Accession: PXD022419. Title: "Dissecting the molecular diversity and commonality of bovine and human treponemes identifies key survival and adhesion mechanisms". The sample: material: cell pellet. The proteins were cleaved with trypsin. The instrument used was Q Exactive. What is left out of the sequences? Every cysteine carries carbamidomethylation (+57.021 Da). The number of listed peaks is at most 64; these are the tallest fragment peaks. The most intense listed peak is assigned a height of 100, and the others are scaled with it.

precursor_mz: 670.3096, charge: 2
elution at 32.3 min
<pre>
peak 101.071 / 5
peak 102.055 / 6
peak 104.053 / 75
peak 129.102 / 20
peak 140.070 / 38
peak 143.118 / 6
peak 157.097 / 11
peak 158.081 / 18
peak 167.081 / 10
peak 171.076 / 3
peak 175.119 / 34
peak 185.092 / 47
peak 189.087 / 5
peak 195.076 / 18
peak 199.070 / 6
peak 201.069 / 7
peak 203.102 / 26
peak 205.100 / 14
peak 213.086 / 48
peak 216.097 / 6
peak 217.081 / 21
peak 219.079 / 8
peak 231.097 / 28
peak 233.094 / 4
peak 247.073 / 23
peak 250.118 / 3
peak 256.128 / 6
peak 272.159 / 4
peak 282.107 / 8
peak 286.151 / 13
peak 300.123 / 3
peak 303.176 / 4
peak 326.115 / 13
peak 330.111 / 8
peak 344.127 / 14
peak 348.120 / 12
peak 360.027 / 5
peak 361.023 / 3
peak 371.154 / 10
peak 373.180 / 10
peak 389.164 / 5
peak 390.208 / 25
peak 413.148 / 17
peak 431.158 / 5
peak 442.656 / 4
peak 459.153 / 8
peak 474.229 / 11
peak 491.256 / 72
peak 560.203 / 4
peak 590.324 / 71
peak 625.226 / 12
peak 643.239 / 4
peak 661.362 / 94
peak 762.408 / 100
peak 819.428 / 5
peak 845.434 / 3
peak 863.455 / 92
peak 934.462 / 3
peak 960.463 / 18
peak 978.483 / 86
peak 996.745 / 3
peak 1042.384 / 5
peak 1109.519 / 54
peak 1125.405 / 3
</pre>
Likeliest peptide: ETMDTTAVTSQR
Reliability: very strong
Alternative assignments: none in contention
Molecular formula: C52H90N16O23S
Error: -2.9 ppm
Share of listed intensity explained: 78%
Cleavages seen: 10 of 11
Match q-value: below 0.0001
Source protein: Uncharacterized protein (HMPREF9195_01592, A0AA87TG80)
Residues: 315-326
Neutral mass: 1338.605 Da
Fragment annotation: Imm-Q at 101.071, a1 at 102.055, Imm-M at 104.053, int. TS-H2O at 171.076, y1 at 175.119, int. TS at 189.087, int. DT-H2O at 199.070, a2 at 203.102, int. TM-CO at 205.100, b2-H2O at 213.086, int. SQ at 216.097, int. DT at 217.081, int. MD-CO at 219.079, b2 at 231.097, int. TM at 233.094, int. MD at 247.073, int. TAV at 272.159, y2-NH3 at 286.151, y2 at 303.176, int. TMD-H2O at 330.111, b3-H2O at 344.127, int. TMD at 348.120, y3-NH3 at 373.180, int. DTTA at 389.164, y3 at 390.208, b4-H2O at 459.153, y4-NH3 at 474.229, y4 at 491.256, b5-H2O at 560.203, y5 at 590.324, y6 at 661.362, y7 at 762.408, y8 at 863.455, y9-H2O at 960.463, y9 at 978.483, y10 at 1109.519